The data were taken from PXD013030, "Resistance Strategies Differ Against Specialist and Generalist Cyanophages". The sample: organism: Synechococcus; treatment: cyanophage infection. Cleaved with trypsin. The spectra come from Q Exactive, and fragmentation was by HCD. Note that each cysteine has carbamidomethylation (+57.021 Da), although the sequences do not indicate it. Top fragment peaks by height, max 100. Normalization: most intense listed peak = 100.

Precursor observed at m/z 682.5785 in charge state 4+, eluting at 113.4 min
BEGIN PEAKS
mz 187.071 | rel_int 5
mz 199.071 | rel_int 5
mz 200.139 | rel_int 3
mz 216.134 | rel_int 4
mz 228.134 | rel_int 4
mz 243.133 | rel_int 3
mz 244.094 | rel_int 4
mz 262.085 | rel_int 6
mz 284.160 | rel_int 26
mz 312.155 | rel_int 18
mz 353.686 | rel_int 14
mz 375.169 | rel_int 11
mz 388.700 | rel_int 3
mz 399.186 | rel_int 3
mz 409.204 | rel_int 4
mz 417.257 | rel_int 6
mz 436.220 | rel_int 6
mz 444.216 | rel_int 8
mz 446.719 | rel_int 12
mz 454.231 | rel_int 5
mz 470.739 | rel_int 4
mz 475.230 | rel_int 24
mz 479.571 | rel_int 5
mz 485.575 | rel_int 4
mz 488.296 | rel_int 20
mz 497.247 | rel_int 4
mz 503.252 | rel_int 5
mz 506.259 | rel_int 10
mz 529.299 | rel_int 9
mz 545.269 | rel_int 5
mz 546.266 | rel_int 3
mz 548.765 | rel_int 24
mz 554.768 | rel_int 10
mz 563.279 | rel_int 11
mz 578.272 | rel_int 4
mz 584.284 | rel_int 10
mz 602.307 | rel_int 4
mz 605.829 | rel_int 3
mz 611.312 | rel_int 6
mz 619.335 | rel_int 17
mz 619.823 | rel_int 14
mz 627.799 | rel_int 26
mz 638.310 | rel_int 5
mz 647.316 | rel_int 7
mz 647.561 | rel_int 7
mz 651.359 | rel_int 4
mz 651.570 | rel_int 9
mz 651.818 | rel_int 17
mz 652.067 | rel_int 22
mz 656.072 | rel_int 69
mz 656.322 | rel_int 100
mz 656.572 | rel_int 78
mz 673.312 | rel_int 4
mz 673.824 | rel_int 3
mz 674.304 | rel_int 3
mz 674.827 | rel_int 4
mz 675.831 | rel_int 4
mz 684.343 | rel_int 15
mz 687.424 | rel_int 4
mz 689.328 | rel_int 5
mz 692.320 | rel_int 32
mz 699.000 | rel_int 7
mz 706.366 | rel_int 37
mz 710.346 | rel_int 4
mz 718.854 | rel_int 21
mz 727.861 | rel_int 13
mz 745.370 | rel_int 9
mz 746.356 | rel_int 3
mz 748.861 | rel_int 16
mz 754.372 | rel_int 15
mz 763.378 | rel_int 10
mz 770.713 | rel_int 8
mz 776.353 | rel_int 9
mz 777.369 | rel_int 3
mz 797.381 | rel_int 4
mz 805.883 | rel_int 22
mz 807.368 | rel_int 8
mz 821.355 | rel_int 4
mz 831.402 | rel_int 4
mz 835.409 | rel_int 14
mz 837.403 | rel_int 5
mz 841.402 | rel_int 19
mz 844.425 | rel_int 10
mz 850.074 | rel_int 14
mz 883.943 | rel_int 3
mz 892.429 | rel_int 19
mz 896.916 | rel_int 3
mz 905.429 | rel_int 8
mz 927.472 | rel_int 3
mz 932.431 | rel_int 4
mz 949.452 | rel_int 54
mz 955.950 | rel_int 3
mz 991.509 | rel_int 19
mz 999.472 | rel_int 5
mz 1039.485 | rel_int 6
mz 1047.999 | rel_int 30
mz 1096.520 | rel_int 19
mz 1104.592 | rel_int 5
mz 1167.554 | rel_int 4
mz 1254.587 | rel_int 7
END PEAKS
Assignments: 417.257 [y3 +NRK] | 488.296 [y4 +A] | 619.335 [y5 +M] | 706.366 [y6 +S] | 353.686 [y6^2] | 835.409 [y7 +E] | 892.429 [y8 +G] | 446.719 [y8^2] | 949.452 [y9 +G] | 475.230 [y9^2] | 1096.520 [y10 +F] | 548.765 [y10^2] | 1167.554 [y11 +A] | 584.284 [y11^2] | 1254.587 [y12 +S] | 627.799 [y12^2] | 692.320 [y13^2 +E] | 748.861 [y14^2 +L] | 805.883 [y15^2 +N] | 841.402 [y16^2 +A] | 905.429 [y17^2 +Q] | 955.950 [y18^2 +T] | 999.472 [y19^2 +S] | 1047.999 [y20^2 +P] | 699.000 [y20^3] | 770.713 [y22^3 +SK] | 602.307 [y5-NH3] | 409.204 [y7-H2O^2] | 932.431 [y9-NH3] | 896.916 [y17-NH3^2] | 1039.485 [y20-NH3^2] | 187.071 [int(GE)] | 200.139 [int(NL-CO)] | 216.134 [int(SK)] | 228.134 [int(NL)] | 243.133 [int(LE)] | 244.094 [int(GGE)]
Peptide: [Acetyl]-M[Oxidation]DLSKPSTQANLESAFGGESMANRK [likely, 80%] / M[Oxidation]DLSK[Acetyl]PSTQANLESAFGGESMANRK [unlikely, 10%]
Observed mass: 2726.285 Da